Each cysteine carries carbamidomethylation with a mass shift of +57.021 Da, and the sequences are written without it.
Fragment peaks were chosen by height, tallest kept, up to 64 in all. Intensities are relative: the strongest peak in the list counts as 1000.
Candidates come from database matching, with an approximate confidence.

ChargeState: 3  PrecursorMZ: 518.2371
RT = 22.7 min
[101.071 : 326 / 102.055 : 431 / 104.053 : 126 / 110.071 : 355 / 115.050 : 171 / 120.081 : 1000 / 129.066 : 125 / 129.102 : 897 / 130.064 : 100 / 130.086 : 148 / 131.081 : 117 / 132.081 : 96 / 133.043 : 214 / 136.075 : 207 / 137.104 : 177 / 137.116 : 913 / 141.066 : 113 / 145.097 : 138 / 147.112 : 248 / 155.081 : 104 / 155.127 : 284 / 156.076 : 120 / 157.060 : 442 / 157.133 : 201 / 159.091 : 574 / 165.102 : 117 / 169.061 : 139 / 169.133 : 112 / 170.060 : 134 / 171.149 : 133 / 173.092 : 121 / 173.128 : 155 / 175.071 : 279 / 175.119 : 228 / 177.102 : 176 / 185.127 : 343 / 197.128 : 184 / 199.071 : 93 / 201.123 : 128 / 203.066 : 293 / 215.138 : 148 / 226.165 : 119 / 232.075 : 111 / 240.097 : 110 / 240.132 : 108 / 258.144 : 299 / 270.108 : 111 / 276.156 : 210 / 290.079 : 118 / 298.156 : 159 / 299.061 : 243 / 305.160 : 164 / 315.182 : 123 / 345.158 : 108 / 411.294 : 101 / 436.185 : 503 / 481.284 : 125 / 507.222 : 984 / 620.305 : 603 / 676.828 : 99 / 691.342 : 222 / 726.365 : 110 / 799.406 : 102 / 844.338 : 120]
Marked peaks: 102.06 [imm(E)] | 129.10 [y1-H2O] | 130.09 [y1-NH3] | 133.04 [imm(C(cam))] | 147.11 [y1] | 159.09 [imm(W)] | 175.07 [a2] | 203.07 [b2] | 258.14 [y2-H2O] | 276.16 [y2] | 345.16 [internal LAC] | 436.19 [y3] | 507.22 [y4] | 620.31 [y5] | 691.34 [y6] | 844.34 [b7-H2O]
Suggested sequence: SDWKEDTALACEK
Confidence: confident
Precursor mass error: +1.3 ppm; Intensity explained: 40%; Backbone bonds with an ion: 7 of 12; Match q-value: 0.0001; From protein: TATA box-binding protein-associated factor RNA polymerase I subunit A (TAF1A, Q15573); Protein positions: 391-403; Measured neutral mass: 1551.689 Da; Order not fixed by the main ion series: S1-D2, W3-T7

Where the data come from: Organism: Homo sapiens. Experimental condition: strain: HEK293T; material: nuclear extract pull-down; extract: mononucleosome pull-down, in-gel digest; bait: H2AK119ub1 mononucleosome and unmodified H2A mononucleosome mixed. The peptides come from proteins digested with trypsin. Note that the data were acquired on Q Exactive with HCD fragmentation.